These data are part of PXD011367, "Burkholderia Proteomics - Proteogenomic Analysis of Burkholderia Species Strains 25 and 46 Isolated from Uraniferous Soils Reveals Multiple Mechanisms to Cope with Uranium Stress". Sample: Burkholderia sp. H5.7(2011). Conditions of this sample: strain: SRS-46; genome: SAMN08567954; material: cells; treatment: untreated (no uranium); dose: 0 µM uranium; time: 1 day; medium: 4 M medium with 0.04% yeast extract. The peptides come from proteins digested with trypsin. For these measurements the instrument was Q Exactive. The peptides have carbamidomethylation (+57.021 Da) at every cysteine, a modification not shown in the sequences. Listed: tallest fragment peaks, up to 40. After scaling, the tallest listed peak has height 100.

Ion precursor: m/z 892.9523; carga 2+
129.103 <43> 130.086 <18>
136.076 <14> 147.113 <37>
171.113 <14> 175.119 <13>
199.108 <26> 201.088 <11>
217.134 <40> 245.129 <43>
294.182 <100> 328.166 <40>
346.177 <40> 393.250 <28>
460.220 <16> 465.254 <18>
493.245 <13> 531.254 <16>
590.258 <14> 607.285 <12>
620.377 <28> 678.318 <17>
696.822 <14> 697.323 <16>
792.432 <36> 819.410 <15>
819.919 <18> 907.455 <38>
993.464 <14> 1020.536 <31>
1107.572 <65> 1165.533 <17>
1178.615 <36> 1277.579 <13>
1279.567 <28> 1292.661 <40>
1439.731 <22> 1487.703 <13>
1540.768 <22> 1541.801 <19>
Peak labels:
y1: 147.113
y2: 294.182
y3: 393.250
y5: 620.377
y7: 792.432
y8: 907.455
y9: 1020.536
y10: 1107.572
y11: 1178.615
y12: 1292.661
y13: 1439.731
y14: 1540.768
y15 2+: 819.410
b2: 245.129
b3: 346.177
b4: 493.245
b5: 607.285
b6: 678.318
b9: 993.464
b11: 1165.533
b12: 1279.567
y1-H2O: 129.103
y1-NH3: 130.086
b3-H2O: 328.166
b5-NH3: 590.258
a2: 217.134
a4: 465.254
internal PT-CO: 171.113
internal PT: 199.108
internal PTFN: 460.220
internal PTFNA: 531.254
y15 2+ M+1: 819.919
Peptide candidates:
1. FPTFNASLDGDNLVFK (confidence 0.99)
PTMs: none; Precursor mass error: +6.7 ppm; Bond coverage: 14 of 15; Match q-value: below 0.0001; Neutral mass: 1783.890 Da; Order not shown by the fragments: G10-D11